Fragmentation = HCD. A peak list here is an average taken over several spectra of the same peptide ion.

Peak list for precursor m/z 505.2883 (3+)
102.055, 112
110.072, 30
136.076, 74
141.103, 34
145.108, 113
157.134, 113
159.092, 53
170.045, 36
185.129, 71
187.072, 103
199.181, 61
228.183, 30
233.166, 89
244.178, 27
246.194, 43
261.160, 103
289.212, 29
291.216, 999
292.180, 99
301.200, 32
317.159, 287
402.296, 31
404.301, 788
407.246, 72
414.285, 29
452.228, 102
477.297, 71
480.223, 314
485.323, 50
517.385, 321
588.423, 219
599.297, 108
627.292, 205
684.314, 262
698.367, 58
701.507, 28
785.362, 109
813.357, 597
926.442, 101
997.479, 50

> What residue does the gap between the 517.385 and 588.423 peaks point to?
Here the gap is 71.038, a match for alanine (A) with its residue mass of 71.037.

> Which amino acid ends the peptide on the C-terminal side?
Lysine, written K.

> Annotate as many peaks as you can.
- y_1, 291.216
- y_2, 404.301
- y_3, 517.385
- y_4, 588.423
- y_5, 701.507
- b_2, 317.159
- b_3, 480.223
- b_4, 627.292
- b_5, 684.314
- b_6, 813.357
- b_7, 926.442
- b_8, 997.479
- a_3, 452.228
- a_4, 599.297
- a_6, 785.362
- int. LA-28, 157.134
- int. LA, 185.129
- int. GE, 187.072
- imm E, 102.055
- imm Y, 136.076
- whole tag, 145.108

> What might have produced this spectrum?
(itraq4)-GDYFGELALLK(itraq4) [confident]

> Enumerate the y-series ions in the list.
y1, y2, y3, y4 and y5.

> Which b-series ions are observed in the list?
b2, b3, b4, b5, b6, b7 and b8.